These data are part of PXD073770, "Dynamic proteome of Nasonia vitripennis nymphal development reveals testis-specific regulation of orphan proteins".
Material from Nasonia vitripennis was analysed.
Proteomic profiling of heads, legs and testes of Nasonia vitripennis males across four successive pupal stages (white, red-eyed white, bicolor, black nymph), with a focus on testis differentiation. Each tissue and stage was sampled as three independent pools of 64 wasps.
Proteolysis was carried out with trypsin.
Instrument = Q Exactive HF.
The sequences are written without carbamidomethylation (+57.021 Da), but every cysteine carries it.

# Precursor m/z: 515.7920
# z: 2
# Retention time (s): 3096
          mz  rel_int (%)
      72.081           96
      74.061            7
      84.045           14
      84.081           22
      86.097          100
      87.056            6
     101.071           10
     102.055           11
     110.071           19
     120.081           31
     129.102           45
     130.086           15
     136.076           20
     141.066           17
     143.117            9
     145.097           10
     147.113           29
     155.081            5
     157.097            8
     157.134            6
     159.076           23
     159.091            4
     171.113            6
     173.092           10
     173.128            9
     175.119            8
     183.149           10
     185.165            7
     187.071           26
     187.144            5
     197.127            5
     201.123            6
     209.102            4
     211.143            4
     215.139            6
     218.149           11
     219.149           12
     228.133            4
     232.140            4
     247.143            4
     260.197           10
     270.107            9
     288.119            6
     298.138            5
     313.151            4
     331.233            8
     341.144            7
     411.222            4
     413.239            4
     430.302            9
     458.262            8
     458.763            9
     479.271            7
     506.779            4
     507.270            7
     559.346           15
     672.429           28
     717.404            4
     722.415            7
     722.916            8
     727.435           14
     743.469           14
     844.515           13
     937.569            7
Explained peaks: {"147.113": "y1", "260.197": "y2", "331.233": "y3", "430.302": "y4", "559.346": "y5", "672.429": "y6", "743.469": "y7", "844.515": "y8", "187.071": "b2", "288.119": "b3", "129.102": "y1-H2O", "130.086": "y1-NH3", "270.107": "b3-H2O", "341.144": "b4-H2O", "159.076": "a2", "143.117": "int(VA-CO)", "145.097": "int(TA-CO)", "155.081": "int(TA-H2O)", "171.113": "int(VA)", "173.092": "int(TA)", "413.239": "int(ALEV)", "72.081": "imm(V)", "74.061": "imm(T)", "84.045": "imm(E-H2O)", "84.081": "imm(K-NH3)", "86.097": "imm(L/I)", "102.055": "imm(E)"}
Proposed peptide: GETALEVALK
Estimated confidence: 0.99
Modified residues: none
Share of listed intensity explained: 64%
Bonds covered: 8 of 9
Source protein: Ankyrin repeat and FYVE domain-containing protein 1 (100119128, A0A7M7IPU0)
Taxon: Nasonia vitripennis
Precursor neutral mass: 1029.569 Da